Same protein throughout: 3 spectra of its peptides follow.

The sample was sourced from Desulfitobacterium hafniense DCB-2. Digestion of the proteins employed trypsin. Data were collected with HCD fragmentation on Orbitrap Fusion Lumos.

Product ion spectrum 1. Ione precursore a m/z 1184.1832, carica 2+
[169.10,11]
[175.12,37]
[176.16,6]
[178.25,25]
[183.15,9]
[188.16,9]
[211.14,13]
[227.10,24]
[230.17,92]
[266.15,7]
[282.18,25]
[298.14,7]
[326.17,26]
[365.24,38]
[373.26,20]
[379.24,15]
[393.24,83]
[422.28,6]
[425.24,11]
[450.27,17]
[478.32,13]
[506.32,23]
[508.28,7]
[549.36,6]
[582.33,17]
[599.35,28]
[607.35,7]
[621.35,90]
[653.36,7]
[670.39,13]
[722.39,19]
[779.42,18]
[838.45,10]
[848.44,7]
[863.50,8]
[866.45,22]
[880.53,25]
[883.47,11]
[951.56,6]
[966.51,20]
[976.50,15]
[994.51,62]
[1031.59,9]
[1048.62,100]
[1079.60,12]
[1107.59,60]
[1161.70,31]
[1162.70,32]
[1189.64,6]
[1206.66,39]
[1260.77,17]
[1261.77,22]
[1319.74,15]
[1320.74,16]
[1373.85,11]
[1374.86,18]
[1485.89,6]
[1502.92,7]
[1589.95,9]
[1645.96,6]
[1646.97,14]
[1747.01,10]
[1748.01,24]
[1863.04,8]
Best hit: (tmt)-YIDTGSQLVIPAPLAPEVVR 99%
Matched peaks: 1048.62 is y10, 230.17 is intact tag, 621.35 is b3, 393.24 is b1, 994.51 is b7, 1107.59 is b8, 1206.66 is b9, 365.24 is a1, 175.12 is y1, 1162.70 is y11+i, 1161.70 is y11, 599.35 is y5, 326.17 is int. PEV, 282.18 is int. IPA, 880.53 is y8, 227.10 is int. PE, 506.32 is b2, 1261.77 is y12+i, 866.45 is b6, 966.51 is a7, 373.26 is y3, 722.39 is b4, 779.42 is b5, 1374.86 is y13+i, 1260.77 is y12, 450.27 is int. PAPLA, 582.33 is y5-17, 1320.74 is b10+i, 1319.74 is b10, 976.50 is b7-18, 379.24 is int. IPAP, 670.39 is y6, 211.14 is int. IP, 478.32 is a2, 1079.60 is a8, 1373.85 is y13, 169.10 is int. PA, 425.24 is int. PEVV, 838.45 is a6, 1747.01 is y17, 183.15 is int. IP-28, 1031.59 is y10-17, 863.50 is y8-17, 298.14 is int. APE, 848.44 is b6-18, 607.35 is int. PLAPEV, 508.28 is int. PLAPE, 653.36 is y6-17, 266.15 is int. PAP, 1189.64 is b9-17, 951.56 is y9, 1645.96 is y16

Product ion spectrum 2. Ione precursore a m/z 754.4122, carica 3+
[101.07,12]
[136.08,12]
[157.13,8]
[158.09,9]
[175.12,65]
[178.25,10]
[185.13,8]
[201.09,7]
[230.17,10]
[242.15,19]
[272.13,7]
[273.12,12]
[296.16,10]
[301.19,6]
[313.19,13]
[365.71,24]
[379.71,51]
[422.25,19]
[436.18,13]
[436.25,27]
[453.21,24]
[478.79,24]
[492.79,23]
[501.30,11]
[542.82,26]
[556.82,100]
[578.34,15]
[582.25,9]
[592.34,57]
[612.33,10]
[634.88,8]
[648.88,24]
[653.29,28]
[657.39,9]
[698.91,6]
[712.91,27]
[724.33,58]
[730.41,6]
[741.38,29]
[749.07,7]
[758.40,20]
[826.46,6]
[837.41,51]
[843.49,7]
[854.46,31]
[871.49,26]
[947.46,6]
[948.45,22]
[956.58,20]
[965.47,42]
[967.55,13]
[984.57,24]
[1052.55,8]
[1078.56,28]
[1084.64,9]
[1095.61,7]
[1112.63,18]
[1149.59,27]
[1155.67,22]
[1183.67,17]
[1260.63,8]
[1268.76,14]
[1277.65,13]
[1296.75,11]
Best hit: (tmt)-NREELIQALQLAAEYDR 99%
Matched peaks: 556.82 is b7(2+), 175.12 is y1, 724.33 is y6, 592.34 is b8(2+), 379.71 is b4(2+), 837.41 is y7, 965.47 is y8, 854.46 is b5-17, 741.38 is b4-17, 653.29 is y5, 1078.56 is y9, 1149.59 is y10, 712.91 is b10(2+), 436.25 is b5(2+), 871.49 is b5, 984.57 is b6, 453.21 is y3, 648.88 is b9(2+), 492.79 is b6(2+), 948.45 is y8-17, 1155.67 is a8, 758.40 is b4, 956.58 is a6, 242.15 is b2-17(2+), 1112.63 is b7, 1183.67 is b8, 1268.76 is a9, 436.18 is y3-17, 313.19 is int. IQA, 967.55 is b6-17, 1277.65 is y11, 101.07 is imm. Q, 273.12 is y2-17, 136.08 is imm. Y, 1296.75 is b9, 612.33 is b3-17, 230.17 is intact tag, 582.25 is y4, 158.09 is y1-17, 1084.64 is a7, 1260.63 is y11-17, 185.13 is int. AL, 157.13 is int. AL-28, 1095.61 is b7-17, 272.13 is int. AAE, 201.09 is int. AE, 843.49 is a5, 947.46 is y8-18, 730.41 is a4

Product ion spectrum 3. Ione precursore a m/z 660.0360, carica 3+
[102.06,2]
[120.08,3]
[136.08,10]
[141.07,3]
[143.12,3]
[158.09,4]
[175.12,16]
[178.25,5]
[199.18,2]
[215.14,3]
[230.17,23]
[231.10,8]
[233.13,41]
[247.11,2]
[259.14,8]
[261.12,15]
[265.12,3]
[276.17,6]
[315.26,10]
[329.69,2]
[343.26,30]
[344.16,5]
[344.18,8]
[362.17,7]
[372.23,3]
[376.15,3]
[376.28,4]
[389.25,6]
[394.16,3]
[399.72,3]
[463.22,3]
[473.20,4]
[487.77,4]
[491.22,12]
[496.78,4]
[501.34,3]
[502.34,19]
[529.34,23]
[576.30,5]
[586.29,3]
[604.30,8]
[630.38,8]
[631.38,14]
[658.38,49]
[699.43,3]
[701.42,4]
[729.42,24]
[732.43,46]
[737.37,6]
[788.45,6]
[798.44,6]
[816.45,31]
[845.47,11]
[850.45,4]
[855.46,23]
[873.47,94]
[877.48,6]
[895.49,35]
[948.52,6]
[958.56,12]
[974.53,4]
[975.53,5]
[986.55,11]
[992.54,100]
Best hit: (tmt)-LWEASGIPYTELITR 99%
Matched peaks: 992.54 is y8, 873.47 is b6, 658.38 is b3, 732.43 is y6, 233.13 is int. PY-28, 895.49 is y7, 816.45 is b5, 343.26 is b1, 729.42 is b4, 230.17 is intact tag, 529.34 is b2, 855.46 is b6-18, 502.34 is y4, 175.12 is y1, 261.12 is int. PY, 631.38 is y5, 491.22 is int. PYTE, 958.56 is a7, 986.55 is b7, 845.47 is a6, 315.26 is a1, 136.08 is imm. Y, 344.18 is int. TEL, 604.30 is int. PYTEL, 231.10 is int. TE, 630.38 is a3, 259.14 is y2-17, 362.17 is int. PYT, 389.25 is y3, 877.48 is y7-18, 798.44 is b5-18, 788.45 is a5, 276.17 is y2, 344.16 is int. PYT-18, 975.53 is y8-17, 974.53 is y8-18, 701.42 is a4, 487.77 is y8-18(2+), 496.78 is y8(2+), 158.09 is y1-17, 501.34 is a2, 372.23 is y3-17, 394.16 is int. YTE, 265.12 is int. YT, 376.15 is int. YTE-18, 215.14 is int. IT, 102.06 is imm. E, 247.11 is int. YT-18

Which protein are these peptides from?
D-alanine--D-alanine ligase (ddl, B8FWD5).

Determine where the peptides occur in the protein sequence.
NREELIQALQLAAEYDR (198-214), YIDTGSQLVIPAPLAPEVVR (258-277), LWEASGIPYTELITR (328-342).

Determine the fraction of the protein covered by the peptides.
52 of 361 residues, which is 14%.